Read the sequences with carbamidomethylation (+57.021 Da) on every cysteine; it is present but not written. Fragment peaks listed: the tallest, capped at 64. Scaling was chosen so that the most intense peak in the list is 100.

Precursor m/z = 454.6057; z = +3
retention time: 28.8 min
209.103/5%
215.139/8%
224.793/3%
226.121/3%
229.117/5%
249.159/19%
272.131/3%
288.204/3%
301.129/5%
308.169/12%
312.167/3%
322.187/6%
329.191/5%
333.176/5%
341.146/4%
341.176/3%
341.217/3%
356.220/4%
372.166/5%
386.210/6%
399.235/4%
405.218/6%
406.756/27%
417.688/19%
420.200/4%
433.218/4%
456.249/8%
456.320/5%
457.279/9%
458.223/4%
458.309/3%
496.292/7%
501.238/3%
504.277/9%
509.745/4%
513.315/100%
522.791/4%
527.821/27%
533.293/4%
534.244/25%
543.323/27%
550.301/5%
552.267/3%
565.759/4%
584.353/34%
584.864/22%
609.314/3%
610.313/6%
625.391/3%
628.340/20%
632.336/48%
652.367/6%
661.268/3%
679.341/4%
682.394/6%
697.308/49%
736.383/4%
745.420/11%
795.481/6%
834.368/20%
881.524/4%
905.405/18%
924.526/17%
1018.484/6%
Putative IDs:
1. GHIIEIRPGITR: weak
Marked peaks: y5 543.323 | y7²⁺ 406.756 | y9²⁺ 527.821 | y10²⁺ 584.353 | b3 308.169 | b5 550.301 | y6-NH3 682.394 | y6-H2O²⁺ 341.217 | y7-NH3 795.481 | y8-NH3 924.526 | int EIR 399.235

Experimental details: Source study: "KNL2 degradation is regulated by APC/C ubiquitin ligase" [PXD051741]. Taxon: Arabidopsis thaliana. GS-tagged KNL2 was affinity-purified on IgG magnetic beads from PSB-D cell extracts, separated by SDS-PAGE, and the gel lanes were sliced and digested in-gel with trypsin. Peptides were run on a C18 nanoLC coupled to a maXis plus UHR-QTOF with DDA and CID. Sample details: extract: IgG bead affinity purification, in-gel tryptic digest. The protein sample was treated with trypsin for digestion. Measured on maXis.